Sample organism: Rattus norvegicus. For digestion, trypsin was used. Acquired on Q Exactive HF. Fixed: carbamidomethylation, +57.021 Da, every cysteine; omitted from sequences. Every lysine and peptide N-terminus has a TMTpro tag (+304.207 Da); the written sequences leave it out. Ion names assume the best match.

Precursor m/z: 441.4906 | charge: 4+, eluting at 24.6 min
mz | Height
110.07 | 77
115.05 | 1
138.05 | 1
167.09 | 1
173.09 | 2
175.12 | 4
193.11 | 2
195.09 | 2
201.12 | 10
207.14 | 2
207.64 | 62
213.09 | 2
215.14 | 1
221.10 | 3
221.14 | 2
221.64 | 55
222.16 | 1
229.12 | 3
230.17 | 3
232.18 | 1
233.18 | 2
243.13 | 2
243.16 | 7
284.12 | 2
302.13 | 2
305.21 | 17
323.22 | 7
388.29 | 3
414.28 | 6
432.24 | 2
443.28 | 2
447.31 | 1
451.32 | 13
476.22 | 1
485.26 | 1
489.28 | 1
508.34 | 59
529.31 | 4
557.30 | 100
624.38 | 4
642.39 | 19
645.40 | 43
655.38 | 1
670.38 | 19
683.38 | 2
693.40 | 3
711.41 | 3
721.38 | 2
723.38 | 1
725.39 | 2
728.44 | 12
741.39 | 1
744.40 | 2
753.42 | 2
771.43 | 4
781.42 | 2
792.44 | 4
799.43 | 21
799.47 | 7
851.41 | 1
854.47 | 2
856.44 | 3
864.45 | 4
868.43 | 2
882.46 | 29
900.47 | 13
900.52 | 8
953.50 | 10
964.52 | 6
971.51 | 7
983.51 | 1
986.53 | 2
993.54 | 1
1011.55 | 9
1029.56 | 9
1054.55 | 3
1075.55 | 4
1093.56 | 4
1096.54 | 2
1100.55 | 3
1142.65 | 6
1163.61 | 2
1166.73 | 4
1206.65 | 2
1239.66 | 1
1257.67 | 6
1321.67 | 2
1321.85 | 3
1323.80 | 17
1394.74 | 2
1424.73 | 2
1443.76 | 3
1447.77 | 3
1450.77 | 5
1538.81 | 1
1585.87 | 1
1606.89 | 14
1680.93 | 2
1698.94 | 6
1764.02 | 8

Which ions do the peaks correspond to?
451.32 y1 +K | 508.34 y2 +G | 645.40 y3 +H | 792.44 y4 +M(+15.99) | 432.24 y5(2+) +A | 964.52 y6 +T | 1093.56 y7 +E | 1206.65 y8 +L | 1321.67 y9 +D | 221.64 b1(2+) +H | 557.30 b2 +D | 670.38 b3 +L | 799.43 b4 +E | 900.47 b5 +T | 971.51 b6 +A | 728.44 y4-CH4SO | 799.47 y5-CH4SO | 900.52 y6-CH4SO | 1029.56 y7-CH4SO | 1075.55 y7-H2O | 1142.65 y8-CH4SO | 1257.67 y9-CH4SO | 781.42 b4-H2O | 882.46 b5-H2O | 953.50 b6-H2O | 1054.55 b7-CH4SO | 414.28 a1 | 529.31 a2 | 642.39 a3 | 771.43 a4 | 167.09 internal-HG-CO | 173.09 internal-TA | 195.09 internal-HG | 201.12 internal-DL-CO | 215.14 internal-LE-CO | 229.12 internal-DL | 243.13 internal-LE | 284.12 internal-ETA-H2O | 302.13 internal-ETA | 110.07 immonium H | 305.21 tag ion

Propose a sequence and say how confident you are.
#1 HDLETAM(+15.99)HGK [0.99]

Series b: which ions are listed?
b1, b2, b3, b4, b5 and b6.